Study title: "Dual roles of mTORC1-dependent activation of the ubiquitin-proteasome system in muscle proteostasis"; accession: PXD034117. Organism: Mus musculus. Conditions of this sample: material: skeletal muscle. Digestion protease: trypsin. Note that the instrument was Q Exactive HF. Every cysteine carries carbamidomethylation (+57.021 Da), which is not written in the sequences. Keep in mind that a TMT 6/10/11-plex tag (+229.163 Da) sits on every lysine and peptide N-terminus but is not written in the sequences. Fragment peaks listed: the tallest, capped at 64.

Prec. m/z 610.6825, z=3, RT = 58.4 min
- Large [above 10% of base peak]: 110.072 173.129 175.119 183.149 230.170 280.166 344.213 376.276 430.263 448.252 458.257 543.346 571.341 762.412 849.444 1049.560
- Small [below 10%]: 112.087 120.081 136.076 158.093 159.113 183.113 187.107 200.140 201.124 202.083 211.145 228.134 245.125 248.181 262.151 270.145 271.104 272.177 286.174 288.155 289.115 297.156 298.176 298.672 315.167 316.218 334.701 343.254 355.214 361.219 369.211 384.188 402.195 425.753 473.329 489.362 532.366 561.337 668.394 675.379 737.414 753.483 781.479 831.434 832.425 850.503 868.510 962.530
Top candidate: NNLPISISSNISVSR [99%]
Modified residues: only the fixed ones | Theoretical neutral mass: 1829.0210 Da | Mass error: +2.6 ppm | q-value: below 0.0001 | From protein: Titin (Ttn, A2ASS6) | Protein positions: 34959-34973 | Organism: Mus musculus | Measured neutral mass: 1829.026 Da | Stretches of unproven order: none
Peak annotations:
- imm. R-NH3, 112.087
- y1-NH3, 158.093
- int(SV-CO), 159.113
- int(IS-CO), 173.129
- y1, 175.119
- int(IS-H2O), 183.113
- int(LP-CO), 183.149
- int(SV), 187.107
- int(NL-CO), 200.140
- int(IS), 201.124
- int(SN), 202.083
- int(LP), 211.145
- int(NL), 228.134
- whole tag, 230.170
- y2-NH3, 245.125
- y2, 262.151
- int(SIS-H2O), 270.145
- int(SSN-H2O), 271.104
- int(PIS-H2O), 280.166
- int(SIS), 288.155
- int(SSN), 289.115
- int(SNI-H2O), 297.156
- int(PIS), 298.176
- int(SNI), 315.167
- a1, 316.218
- b1, 344.213
- y3, 361.219
- a2, 430.263
- y4, 448.252
- b2, 458.257
- a3, 543.346
- y5, 561.337
- b3, 571.341
- b4, 668.394
- y6, 675.379
- a5, 753.483
- y7, 762.412
- b5, 781.479
- y8-H2O, 831.434
- y8-NH3, 832.425
- y8, 849.444
- b6-H2O, 850.503
- b6, 868.510
- y9, 962.530
- y10, 1049.560